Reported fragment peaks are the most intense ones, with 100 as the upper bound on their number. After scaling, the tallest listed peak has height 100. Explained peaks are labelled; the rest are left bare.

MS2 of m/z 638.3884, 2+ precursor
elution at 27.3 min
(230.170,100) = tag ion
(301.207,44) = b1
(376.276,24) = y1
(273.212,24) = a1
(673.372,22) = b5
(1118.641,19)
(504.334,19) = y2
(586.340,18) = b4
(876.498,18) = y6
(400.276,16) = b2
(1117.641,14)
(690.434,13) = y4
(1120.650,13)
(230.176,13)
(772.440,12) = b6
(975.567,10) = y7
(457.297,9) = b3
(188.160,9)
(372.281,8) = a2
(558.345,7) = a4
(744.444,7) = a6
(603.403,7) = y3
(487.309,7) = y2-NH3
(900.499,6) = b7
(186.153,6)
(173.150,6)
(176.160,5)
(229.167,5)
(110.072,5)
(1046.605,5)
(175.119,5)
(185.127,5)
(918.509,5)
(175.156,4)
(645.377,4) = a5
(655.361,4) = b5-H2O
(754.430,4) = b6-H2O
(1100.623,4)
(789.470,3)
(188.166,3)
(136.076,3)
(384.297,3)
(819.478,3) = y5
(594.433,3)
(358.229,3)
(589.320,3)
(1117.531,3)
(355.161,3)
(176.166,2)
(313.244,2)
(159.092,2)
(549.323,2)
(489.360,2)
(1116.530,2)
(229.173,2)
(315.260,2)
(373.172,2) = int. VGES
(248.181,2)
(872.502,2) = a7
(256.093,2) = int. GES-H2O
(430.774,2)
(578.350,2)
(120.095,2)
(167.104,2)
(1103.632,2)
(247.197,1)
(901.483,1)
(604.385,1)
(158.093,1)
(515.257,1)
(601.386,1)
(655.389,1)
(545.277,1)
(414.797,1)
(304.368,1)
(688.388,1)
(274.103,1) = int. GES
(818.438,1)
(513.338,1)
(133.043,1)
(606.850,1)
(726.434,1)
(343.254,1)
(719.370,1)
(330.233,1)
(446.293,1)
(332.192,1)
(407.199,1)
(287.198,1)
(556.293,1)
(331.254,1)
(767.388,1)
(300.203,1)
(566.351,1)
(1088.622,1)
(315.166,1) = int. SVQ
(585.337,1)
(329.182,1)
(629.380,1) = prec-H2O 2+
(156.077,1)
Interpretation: [+229.1629]-AVGESVQK[+229.1629], 99%
Calculated mass: 1274.7600 Da
Mass error: +1.8 ppm
Source protein: UDP-glucose 4-epimerase (GALE, Q14376)
Organism: Homo sapiens
Precursor neutral mass: 1274.762 Da
Order taken from the database: none

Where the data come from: The sample was obtained from Homo sapiens. Sample conditions: run type: fraction series; material: cells; fraction: 3. Protein digestion was performed with trypsin. Spectra from Q Exactive HF, fragmentation method HCD.